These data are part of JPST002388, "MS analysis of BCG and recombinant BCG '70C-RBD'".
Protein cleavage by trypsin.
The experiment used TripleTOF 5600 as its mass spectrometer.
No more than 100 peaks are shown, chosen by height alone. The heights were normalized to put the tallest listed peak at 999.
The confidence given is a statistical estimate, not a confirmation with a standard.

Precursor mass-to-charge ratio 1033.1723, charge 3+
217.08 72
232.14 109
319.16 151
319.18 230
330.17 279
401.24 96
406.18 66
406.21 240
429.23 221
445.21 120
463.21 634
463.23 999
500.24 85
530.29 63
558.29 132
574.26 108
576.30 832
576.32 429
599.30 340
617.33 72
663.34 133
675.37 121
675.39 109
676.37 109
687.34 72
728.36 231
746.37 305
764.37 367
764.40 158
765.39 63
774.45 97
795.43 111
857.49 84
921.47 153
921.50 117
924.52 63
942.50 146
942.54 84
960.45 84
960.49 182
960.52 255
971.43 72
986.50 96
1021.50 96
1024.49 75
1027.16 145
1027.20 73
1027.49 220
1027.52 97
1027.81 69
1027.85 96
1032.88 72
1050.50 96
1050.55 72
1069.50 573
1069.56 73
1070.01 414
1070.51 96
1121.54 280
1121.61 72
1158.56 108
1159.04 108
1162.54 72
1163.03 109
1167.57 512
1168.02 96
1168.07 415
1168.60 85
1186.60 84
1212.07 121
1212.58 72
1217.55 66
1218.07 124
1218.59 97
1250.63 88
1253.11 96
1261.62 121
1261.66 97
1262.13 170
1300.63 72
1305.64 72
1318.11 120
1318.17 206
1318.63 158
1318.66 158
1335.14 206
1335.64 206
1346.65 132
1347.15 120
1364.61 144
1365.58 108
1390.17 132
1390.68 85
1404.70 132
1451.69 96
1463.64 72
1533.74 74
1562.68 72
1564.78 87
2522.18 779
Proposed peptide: SELVFSTPVPTM(ox)VEISNEAEM(ox)VVLGSSGR
ID confidence: 99%
Monoisotopic mass: 3096.4995 Da
Error: -1.4 ppm
Intensity explained: 67%
Bond coverage: 23 of 28
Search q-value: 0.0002
Interpreted peaks:
463.23  y5+
576.30  b5+
2522.18  b23+
1069.50  y20++
1167.57  y22++
576.32  y6+
1168.07  y22++ isotope
1070.01  y20++ isotope
764.37  b7+
746.37  b7-H2O+
1121.54  y11+
330.17  b3+
960.52  b9+
406.21  y4+
319.18  y3+
429.23  b4+
1027.49  p-H2O+++ isotope
1335.14  y25++
1335.64  y25++ isotope
1262.13  y24++ isotope
921.47  y9+
942.50  b9-H2O+
1027.16  p-H2O+++
1364.61  y13+
663.34  b6+
1346.65  y13-H2O+
558.29  b5-H2O+
1404.70  b13+
1218.07  y23++
675.37  y7+
1261.62  y24++
445.21  y5-H2O+
232.14  y2+
676.37  y7+ isotope
1158.56  y22-H2O++
574.26  internal-PTM(ox)VE
1159.04  y22-NH3++
774.45  y8+
1218.59  y23++ isotope
1253.11  y24-NH3++
401.24  a4+
1070.51  y20++ 2nd isotope
1451.69  y14+
1250.63  y12+
1564.78  y15+
857.49  y9-CH4SO+
1186.60  y12-CH4SO+
1533.74  b14+
1305.64  b12+
217.08  b2+
687.34  internal-PTM(ox)VEI
1050.55  y10+
1300.63  y13-CH4SO+